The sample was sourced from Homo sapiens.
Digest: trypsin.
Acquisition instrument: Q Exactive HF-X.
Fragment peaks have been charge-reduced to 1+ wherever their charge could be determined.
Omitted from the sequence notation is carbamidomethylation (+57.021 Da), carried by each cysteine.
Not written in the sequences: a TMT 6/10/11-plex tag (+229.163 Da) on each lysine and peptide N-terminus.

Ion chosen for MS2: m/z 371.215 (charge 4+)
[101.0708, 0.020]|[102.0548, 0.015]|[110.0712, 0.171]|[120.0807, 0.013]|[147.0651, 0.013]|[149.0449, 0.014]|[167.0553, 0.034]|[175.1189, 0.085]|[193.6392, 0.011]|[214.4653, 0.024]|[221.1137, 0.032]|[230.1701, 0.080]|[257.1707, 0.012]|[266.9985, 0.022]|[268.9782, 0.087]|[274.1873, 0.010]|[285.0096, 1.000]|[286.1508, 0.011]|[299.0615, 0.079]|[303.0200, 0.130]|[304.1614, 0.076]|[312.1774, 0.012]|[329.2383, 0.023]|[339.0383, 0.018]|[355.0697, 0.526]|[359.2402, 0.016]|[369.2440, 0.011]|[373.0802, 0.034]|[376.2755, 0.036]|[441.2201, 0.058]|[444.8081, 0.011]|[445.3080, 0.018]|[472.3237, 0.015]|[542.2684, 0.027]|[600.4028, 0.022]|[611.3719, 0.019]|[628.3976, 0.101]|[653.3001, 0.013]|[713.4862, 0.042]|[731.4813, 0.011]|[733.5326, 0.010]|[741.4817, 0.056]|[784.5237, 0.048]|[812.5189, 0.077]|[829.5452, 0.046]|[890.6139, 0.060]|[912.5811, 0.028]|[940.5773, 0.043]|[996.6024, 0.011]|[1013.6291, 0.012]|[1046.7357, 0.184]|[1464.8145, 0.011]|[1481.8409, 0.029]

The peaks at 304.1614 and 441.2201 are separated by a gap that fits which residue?
A gap of 137.0587 fits histidine (H), residue mass 137.0589.

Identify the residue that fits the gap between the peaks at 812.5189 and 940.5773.
Gap: 128.0584 | Match: glutamine (Q) | Residue mass: 128.0586

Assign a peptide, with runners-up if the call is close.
{"RLELAQTHER": 0.99}

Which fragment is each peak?
y1 +R = 175.1189 | y2 +E = 304.1614 | y3 +H = 441.2201 | y3 2+ = 221.1137 | y4 +T = 542.2684 | b1 2+ +R = 193.6392 | b3 +LE = 628.3976 | b4 +L = 741.4817 | b5 +A = 812.5189 | b6 +Q = 940.5773 | y2-H2O = 286.1508 | y5-NH3 = 653.3001 | b3-NH3 = 611.3719 | a3 = 600.4028 | a4 = 713.4862 | a5 = 784.5237 | a6 = 912.5811 | prec = 1481.8409 | immonium Q = 101.0708 | immonium E = 102.0548 | immonium H = 110.0712 | whole tag = 230.1701